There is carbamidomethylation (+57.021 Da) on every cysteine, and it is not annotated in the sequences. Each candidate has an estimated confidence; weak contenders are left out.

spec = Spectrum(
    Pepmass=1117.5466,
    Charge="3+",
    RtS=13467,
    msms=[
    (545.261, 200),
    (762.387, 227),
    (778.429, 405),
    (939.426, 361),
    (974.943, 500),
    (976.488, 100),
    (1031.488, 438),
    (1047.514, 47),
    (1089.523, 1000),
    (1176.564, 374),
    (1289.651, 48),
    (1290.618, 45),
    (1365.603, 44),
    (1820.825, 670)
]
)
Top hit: MPIAIAHGEGHAEFASEEALLEADVSGCVALR
How sure: 0.60
Close rivals: none close
Observed mass: 3349.618 Da
Ion assignments:
974.943	b19^2+
1031.488	b20^2+
1176.564	y11
939.426	b18^2+
762.387	y7
976.488	y9
1289.651	y12
1047.514	y10

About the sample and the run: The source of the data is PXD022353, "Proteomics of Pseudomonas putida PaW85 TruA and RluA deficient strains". In terms of species, the sample is from Pseudomonas putida KT2440. Experimental condition: strain: PaW85 (KT2440 isogenic); material: whole cells; genotype: truA deletion; medium: M9 glucose + casamino acids; time: mid-log phase. The peptides result from digestion with trypsin. Source instrument: LTQ Orbitrap XL.